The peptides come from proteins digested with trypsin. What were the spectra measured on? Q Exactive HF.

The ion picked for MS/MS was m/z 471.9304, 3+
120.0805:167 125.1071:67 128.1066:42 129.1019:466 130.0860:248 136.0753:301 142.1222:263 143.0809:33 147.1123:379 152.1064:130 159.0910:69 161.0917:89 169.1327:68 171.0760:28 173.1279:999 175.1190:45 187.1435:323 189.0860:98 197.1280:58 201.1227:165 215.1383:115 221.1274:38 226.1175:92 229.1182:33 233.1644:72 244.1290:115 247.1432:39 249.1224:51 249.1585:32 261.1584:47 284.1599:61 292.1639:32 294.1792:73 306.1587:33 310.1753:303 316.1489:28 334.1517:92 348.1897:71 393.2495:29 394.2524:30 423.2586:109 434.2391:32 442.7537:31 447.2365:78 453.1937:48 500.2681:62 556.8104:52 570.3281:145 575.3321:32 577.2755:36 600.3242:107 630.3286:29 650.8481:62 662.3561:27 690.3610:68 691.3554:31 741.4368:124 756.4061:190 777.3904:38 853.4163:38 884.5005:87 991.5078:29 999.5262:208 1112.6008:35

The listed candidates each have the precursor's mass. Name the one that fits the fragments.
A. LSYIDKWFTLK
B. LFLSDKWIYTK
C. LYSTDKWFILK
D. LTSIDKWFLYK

Select D (LTSIDKWFLYK). Matched b and y ion counts: 3 for A, 3 for B, 3 for C and 14 for D.

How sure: 0.99
Ions assigned: 120.08 (imm F); 129.10 (y(1)-H2O); 130.09 (y(1)-NH3); 136.08 (imm Y); 147.11 (y(1)); 159.09 (imm W); 161.09 (internal TS-CO); 171.08 (internal TS-H2O); 173.13 (internal SI-CO); 187.14 (a(2)); 189.09 (internal TS); 197.13 (b(2)-H2O); 201.12 (internal SI); 215.14 (b(2)); 229.12 (internal ID); 233.16 (internal FL-CO); 244.13 (internal DK); 261.16 (internal FL); 284.16 (b(3)-H2O); 292.16 (y(2)-H2O); 306.16 (internal WF-CO); 310.18 (y(2)); 316.15 (internal SID); 334.15 (internal WF); 423.26 (y(3)); 434.24 (y(6)-NH3 2+); 442.75 (y(6) 2+); 447.24 (internal WFL); 500.27 (y(7) 2+); 556.81 (y(8) 2+); 570.33 (y(4)); 575.33 (internal KWFL); 577.28 (internal DKWF); 600.32 (y(9) 2+); 650.85 (y(10) 2+); 756.41 (y(5)); 884.50 (y(6)); 999.53 (y(7)); 1112.60 (y(8))